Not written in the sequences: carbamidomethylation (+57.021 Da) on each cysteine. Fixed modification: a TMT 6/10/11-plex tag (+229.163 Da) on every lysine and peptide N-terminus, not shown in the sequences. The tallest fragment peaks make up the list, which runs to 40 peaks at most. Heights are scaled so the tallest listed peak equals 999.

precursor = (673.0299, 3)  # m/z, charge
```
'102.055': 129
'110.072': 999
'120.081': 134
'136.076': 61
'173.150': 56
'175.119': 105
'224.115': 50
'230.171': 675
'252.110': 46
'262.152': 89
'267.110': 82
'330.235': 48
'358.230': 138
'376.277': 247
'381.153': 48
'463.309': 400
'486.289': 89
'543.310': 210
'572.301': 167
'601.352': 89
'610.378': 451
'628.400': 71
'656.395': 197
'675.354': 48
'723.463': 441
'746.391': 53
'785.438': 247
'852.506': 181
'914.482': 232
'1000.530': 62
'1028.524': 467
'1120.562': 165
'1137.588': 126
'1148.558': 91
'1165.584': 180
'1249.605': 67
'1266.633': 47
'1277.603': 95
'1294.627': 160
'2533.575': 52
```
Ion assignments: 376.277 = y1, 463.309 = y2, 610.378 = y3, 723.463 = y4, 852.506 = y5, 358.230 = b1, 486.289 = b2, 543.310 = b3, 656.395 = b4, 785.438 = b5, 914.482 = b6, 1028.524 = b7, 1165.584 = b8, 1294.627 = b9, 1148.558 = b8-NH3, 1277.603 = b9-NH3, 330.235 = a1, 628.400 = a4, 1000.530 = a7, 1137.588 = a8, 1266.633 = a9, 224.115 = int(NH-CO), 252.110 = int(NH), 267.110 = int(HE), 381.153 = int(ENH), 102.055 = imm E, 110.072 = imm H, 120.081 = imm F, 230.171 = whole tag
Possible sequences: {"QQGLEENHELFSK": 0.99}
Chemical formula: C83[13C]8H143N21[15N]2O28
Calculated monoisotopic mass: 2016.0682 Da
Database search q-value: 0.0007
Residues the ladder does not order: none

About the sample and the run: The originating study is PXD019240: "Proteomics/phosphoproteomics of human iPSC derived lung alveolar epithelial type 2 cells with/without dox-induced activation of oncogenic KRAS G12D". Sample organism: Homo sapiens. Recorded for this sample: strain: iPSC line with NKX2-1 GFP and SFTPC tdTomato reporters; material: iPSC-derived alveolar epithelial type 2 cells; genotype: doxycycline-inducible KRAS G12D in AAVS1; extract: whole proteome; tmt mix: doxycycline vs vehicle. Digestion enzyme: trypsin. Recorded on Q Exactive HF-X. The software merged each recognised isotope cluster into one peak at charge 1.